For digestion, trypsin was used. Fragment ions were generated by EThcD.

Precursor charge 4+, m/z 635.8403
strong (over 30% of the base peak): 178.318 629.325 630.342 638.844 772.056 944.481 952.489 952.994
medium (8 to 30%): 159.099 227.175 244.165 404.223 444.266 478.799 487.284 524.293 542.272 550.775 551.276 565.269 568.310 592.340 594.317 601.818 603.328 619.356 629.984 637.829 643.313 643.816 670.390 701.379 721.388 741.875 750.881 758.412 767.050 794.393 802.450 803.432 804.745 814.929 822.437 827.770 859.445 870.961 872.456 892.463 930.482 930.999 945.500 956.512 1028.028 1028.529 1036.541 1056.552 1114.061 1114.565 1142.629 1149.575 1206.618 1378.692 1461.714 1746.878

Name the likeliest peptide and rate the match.
LIGADNAIEWIAAGKENKAEDALK (confident)

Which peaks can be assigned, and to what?
601.818 → y11++
822.437 → y15++
772.056 → y22+++
758.412 → z7
872.456 → z8
629.325 → z12++
721.388 → z14++
1028.028 → z19++
227.175 → b2
487.284 → c5
892.463 → c17++
956.512 → c18++
1056.552 → c20++
1114.061 → c21++
1149.575 → c22++
1378.692 → b14-NH3
1028.529 → z19++ M+1
1114.565 → c21++ M+1